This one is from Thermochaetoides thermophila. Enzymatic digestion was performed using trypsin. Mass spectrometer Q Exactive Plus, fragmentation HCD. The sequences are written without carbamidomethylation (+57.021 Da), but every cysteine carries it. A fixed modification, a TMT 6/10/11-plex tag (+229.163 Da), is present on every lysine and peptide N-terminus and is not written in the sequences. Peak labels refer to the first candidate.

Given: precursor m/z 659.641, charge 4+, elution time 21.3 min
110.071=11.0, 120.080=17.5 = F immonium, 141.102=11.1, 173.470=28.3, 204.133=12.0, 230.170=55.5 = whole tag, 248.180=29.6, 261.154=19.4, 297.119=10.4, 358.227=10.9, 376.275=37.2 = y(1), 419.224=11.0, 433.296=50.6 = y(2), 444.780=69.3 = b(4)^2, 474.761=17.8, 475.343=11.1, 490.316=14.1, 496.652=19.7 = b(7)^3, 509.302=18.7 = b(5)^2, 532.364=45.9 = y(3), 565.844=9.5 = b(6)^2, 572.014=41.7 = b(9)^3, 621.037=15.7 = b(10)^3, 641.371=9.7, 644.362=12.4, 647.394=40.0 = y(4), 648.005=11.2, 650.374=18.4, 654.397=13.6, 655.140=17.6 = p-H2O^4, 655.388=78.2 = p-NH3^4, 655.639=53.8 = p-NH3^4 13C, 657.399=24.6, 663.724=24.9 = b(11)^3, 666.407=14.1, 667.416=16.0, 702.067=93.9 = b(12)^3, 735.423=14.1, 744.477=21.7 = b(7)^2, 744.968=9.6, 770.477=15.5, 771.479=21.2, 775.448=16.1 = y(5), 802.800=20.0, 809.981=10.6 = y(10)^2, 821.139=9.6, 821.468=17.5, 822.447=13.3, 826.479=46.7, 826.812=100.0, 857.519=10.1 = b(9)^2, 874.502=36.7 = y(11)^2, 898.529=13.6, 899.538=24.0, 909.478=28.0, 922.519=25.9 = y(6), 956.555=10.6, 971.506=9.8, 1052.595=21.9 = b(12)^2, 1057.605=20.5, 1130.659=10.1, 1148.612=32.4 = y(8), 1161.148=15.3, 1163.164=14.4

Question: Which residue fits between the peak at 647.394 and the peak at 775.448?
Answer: A difference of 128.054 is observed; it matches glutamine (Q), residue mass 128.059.

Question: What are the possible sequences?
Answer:
1. SKVDELKPEFQN[+0.9840]VGK [confident, 98%]

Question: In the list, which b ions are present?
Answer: b4, b5, b6, b7, b9, b10, b11 and b12.